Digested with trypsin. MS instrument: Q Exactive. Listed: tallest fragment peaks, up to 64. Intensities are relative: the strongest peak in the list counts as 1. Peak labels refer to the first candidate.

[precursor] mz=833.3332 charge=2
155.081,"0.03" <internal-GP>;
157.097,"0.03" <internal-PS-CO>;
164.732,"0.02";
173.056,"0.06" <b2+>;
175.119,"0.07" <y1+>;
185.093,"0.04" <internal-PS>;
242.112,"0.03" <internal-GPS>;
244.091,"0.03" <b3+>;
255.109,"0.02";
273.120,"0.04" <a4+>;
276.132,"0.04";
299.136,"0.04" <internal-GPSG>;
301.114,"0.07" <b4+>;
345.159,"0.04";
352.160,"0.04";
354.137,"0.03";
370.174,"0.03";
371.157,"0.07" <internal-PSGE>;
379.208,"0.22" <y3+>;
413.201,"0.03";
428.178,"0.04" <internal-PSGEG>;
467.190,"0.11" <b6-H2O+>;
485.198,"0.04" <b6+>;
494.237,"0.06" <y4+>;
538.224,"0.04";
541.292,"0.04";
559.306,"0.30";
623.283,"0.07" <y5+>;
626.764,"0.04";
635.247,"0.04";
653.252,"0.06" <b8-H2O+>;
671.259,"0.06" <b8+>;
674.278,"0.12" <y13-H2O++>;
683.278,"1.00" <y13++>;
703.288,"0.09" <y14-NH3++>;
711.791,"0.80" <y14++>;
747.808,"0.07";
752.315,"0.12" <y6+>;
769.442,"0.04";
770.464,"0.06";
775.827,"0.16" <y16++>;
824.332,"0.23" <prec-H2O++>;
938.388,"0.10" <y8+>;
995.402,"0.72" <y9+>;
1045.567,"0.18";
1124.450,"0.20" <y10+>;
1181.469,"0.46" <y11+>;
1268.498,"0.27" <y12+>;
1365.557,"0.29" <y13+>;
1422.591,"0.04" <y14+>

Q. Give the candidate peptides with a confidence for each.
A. N[+0.9840]GAGPSGEGGEEEDGFR [confident]

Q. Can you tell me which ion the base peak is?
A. The annotation at m/z 683.278 is y13++, which stands for the last 13 residues (PSGEGGEEEDGFR), charge 2+.

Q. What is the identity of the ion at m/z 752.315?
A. m/z 752.315 = y6+; the last 6 residues (EEDGFR), charge 1+.

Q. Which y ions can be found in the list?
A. y1, y3, y4, y5, y6, y8, y9, y10, y11, y12, y13, y14 and y16.